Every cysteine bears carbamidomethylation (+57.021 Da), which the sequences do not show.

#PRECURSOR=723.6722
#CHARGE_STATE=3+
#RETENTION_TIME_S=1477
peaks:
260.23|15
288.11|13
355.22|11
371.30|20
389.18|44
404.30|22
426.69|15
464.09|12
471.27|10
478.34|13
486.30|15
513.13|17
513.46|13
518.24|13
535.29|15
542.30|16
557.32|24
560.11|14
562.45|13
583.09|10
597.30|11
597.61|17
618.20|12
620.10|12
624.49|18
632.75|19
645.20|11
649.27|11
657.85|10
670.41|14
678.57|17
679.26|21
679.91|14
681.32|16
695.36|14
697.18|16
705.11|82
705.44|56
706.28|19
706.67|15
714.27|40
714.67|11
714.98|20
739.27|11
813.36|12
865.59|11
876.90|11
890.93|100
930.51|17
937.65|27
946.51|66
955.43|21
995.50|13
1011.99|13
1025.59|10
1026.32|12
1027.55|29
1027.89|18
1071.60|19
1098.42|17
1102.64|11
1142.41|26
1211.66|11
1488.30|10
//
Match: MKEPEQQAEAPPAKDDAADK, 99%
Mods: none
Formula: C90H145N25O35S
Calculated monoisotopic mass: 2168.0056 Da
Backbone bonds with an ion: 9 of 19
Protein match: Sec-independent protein translocase protein TatA (AB1Y20_010204, A0AB34K7A9)
Location: 126-145
Protein's organism: Prymnesium parvum
Residues the ladder does not order: M1-K2, E5-Q6, Q7-E9, P12-D16, A17-D19
Peak annotations: b2+ 260.23; b3-H2O+ 371.30; b3+ 389.18; y4+ 404.30; b4+ 486.30; b5-H2O+ 597.30; b13-H2O++ 695.36; y14++ 714.27; y17++ 890.93; y9+ 930.51; y18++ 955.43; b19++ 1011.99; y10+ 1027.55; b9+ 1071.60; y11+ 1098.42; b10+ 1142.41

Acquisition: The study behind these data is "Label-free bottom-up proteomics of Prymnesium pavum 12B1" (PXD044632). The origin of the sample is Prymnesium parvum. Digestion: trypsin. Run on Orbitrap Fusion, fragmented with CID. MS2 resolution: low (0.5 m/z tolerance).